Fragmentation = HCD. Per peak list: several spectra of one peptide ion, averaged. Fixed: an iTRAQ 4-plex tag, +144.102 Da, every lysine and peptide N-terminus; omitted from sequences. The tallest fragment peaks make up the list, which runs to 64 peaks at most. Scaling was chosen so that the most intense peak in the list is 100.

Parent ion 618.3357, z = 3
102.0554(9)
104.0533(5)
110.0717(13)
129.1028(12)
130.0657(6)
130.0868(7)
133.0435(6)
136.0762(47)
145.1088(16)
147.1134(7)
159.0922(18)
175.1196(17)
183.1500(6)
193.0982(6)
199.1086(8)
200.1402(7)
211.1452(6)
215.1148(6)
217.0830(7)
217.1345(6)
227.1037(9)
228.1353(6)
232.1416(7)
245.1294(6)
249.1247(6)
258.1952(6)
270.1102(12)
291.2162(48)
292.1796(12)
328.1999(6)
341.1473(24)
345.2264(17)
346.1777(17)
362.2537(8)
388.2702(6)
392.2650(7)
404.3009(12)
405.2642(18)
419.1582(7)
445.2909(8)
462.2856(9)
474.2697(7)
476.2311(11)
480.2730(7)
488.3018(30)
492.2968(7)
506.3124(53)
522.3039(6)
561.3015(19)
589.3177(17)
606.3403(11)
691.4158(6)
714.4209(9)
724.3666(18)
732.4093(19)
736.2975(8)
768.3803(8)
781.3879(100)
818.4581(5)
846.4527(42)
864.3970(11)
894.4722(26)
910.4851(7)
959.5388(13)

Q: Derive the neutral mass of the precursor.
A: With 1.00728 as the proton mass, (m/z − 1.00728) × 3 = 1851.985 Da.

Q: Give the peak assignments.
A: 175.1196: y1, 232.1416: y2, 345.2264: y3, 474.2697: y4, 561.3015: y5, 724.3666: y6, 781.3879: y7, 894.4722: y8, 292.1796: b1, 405.2642: b2, 506.3124: b3, 732.4093: b5, 846.4527: b6, 959.5388: b7, 215.1148: y2-NH3, 328.1999: y3-NH3, 488.3018: b3-H2O, 818.4581: a6, 199.1086: int TP, 200.1402: int NL-CO, 217.0830: int SE, 227.1037: int PE, 228.1353: int NL, 341.1473: int PEN, 102.0554: imm. E, 136.0762: imm. Y, 145.1088: cleaved tag

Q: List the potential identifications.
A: FITPENLIGYSEIGR (0.99)

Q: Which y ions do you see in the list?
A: y1, y2, y3, y4, y5, y6, y7 and y8.

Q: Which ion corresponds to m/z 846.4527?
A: Peak m/z 846.4527 -> b6: the first 6 residues (FITPEN), charge 1+.

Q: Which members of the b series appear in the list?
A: b1, b2, b3, b5, b6 and b7.